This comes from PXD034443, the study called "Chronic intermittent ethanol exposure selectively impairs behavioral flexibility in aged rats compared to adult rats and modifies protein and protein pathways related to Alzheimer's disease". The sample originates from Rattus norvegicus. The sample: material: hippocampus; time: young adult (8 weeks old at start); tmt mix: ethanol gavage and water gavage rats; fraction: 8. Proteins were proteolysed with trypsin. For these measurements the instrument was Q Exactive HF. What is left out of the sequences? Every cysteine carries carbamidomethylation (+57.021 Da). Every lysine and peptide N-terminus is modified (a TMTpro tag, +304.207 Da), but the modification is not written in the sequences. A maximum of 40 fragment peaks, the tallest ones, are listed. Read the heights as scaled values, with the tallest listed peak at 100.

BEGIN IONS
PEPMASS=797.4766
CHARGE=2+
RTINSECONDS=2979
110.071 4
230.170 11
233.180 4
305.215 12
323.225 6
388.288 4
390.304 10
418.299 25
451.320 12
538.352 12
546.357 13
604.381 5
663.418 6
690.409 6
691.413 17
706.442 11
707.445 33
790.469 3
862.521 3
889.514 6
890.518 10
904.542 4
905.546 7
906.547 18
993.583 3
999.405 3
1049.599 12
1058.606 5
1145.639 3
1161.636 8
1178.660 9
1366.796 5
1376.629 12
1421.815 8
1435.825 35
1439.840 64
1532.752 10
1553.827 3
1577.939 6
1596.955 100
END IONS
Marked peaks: y1+ at 451.320 | y2+ at 538.352 | y4+ at 706.442 | y6+ at 904.542 | b1+ at 418.299 | b2+ at 546.357 | b4+ at 690.409 | y5-NH3+ at 790.469 | a1+ at 390.304 | tag ion at 305.215
Proposed sequence: IQGSPTPASK, 0.99
Molecular formula: C58[13C]14H122N14[15N]4O21; Theoretical neutral mass: 1592.9383 Da; Precursor error: +0.2 ppm; Matched intensity: 21%; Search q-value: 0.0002; From protein: Caskin-1 (Caskin1, Q8VHK2); Position in protein: 1240-1249; Taxon: Rattus norvegicus; Neutral mass: 1592.939 Da; Residues the ladder does not order: G3-S4, P5-T6, P7-A8